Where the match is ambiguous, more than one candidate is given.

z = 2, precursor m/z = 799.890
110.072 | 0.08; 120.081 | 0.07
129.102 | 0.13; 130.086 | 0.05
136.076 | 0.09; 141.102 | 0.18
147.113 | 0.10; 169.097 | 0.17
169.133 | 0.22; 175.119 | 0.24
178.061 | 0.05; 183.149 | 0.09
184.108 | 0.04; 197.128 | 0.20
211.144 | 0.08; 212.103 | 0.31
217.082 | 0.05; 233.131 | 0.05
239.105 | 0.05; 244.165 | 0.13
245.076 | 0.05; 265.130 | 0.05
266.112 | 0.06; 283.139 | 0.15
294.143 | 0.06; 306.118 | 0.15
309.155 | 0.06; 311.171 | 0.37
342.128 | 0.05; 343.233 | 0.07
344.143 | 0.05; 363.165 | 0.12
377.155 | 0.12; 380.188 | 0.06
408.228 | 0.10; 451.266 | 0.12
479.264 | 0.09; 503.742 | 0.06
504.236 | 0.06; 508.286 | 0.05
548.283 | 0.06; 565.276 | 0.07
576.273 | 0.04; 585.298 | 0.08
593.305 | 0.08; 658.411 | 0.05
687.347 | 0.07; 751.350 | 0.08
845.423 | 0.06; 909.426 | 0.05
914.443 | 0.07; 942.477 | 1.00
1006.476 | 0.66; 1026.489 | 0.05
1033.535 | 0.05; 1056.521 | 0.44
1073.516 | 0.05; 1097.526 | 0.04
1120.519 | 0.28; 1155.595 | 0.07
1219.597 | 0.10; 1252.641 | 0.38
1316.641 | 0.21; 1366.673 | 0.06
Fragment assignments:
- y1+ +R, 175.119
- y5+, 565.276
- y6+ +W, 751.350
- y8+ +GT, 909.426
- y9+ +P, 1006.476
- y9++, 503.742
- y10+ +N, 1120.519
- y11+ +V, 1219.597
- y12+ +P, 1316.641
- b2+ +AP, 169.097
- b3+ +N, 283.139
- b5+ +PV, 479.264
- b6+ +N, 593.305
- y8-CH4SO+, 845.423
- y9-CH4SO+, 942.477
- y10-CH4SO+, 1056.521
- y11-CH4SO+, 1155.595
- y12-CH4SO+, 1252.641
- b3-H2O+, 265.130
- b3-NH3+, 266.112
- b4-NH3+, 363.165
- b6-NH3+, 576.273
- a2+, 141.102
- a5+, 451.266
- PNP internal, 309.155
- NPV internal, 311.171
Possible sequences:
#1 APNPVNPGTWSGM[+15.9949]VR (high)
Calculated mass: 1597.7671 Da
Explained intensity: 62%
Bonds covered: 9 of 14
Neutral mass: 1597.765 Da

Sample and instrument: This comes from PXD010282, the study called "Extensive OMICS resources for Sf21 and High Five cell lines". Organisms in this study: Spodoptera frugiperda and Trichoplusia ni. Digestion: trypsin. Fragment m/z values are singly charged equivalents where a charge could be assigned, and as recorded otherwise.